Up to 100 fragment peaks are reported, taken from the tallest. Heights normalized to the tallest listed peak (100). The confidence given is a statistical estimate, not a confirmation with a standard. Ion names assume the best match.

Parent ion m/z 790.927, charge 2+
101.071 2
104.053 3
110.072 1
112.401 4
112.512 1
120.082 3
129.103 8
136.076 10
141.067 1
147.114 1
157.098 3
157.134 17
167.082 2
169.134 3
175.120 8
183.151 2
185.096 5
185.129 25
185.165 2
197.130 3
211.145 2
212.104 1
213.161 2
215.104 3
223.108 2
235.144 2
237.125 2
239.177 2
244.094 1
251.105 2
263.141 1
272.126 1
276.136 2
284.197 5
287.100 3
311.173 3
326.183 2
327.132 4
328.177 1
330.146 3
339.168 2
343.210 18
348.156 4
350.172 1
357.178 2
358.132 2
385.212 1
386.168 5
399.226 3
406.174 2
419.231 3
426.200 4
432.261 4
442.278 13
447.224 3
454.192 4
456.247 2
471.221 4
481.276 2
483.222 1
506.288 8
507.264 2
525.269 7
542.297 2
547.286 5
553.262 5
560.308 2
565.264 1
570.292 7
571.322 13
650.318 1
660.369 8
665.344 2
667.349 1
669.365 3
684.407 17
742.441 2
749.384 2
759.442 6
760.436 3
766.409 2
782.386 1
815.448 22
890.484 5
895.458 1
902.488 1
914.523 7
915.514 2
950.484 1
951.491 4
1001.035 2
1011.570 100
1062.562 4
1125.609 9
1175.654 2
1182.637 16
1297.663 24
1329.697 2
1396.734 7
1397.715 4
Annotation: 175.120: y1, 343.210: y3, 442.278: y4, 571.322: y5, 684.407: y6, 815.448: y7, 914.523: y8, 1011.570: y9, 506.288: y9^2, 1125.609: y10, 1182.637: y11, 1297.663: y12, 1396.734: y13, 185.129: b2, 284.197: b3, 399.226: b4, 456.247: b5, 570.292: b6, 667.349: b7, 766.409: b8, 326.183: y3-NH3, 553.262: b6-NH3, 650.318: b7-NH3, 749.384: b8-NH3, 157.134: a2, 542.297: a6, 169.134: int PV-CO, 185.165: int LV-CO, 197.130: int PV, 212.104: int NP, 213.161: int LV, 215.104: int VD, 272.126: int VDG, 287.100: int DGN, 311.173: int NPV, 385.212: int LVDG, 386.168: int VDGN, 669.365: int PVMLEV, 104.053: imm M
Leading candidate: ALVDGNPVMLEVPAR
ID confidence: very strong, 99%
Modifications: none
Chemical formula: C69H117N19O21S
Calculated monoisotopic mass: 1579.8392 Da
Matched intensity: 67%
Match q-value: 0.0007
Measured neutral mass: 1579.839 Da
Stretches of unproven order: A1-L2, P13-A14

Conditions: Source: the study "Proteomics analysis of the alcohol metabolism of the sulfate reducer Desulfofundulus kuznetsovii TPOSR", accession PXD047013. This sample is of Desulfofundulus sp. TPOSR origin. Digestion of the proteins employed trypsin. The instrument in this experiment was Orbitrap Exploris 480; ions were fragmented by HCD.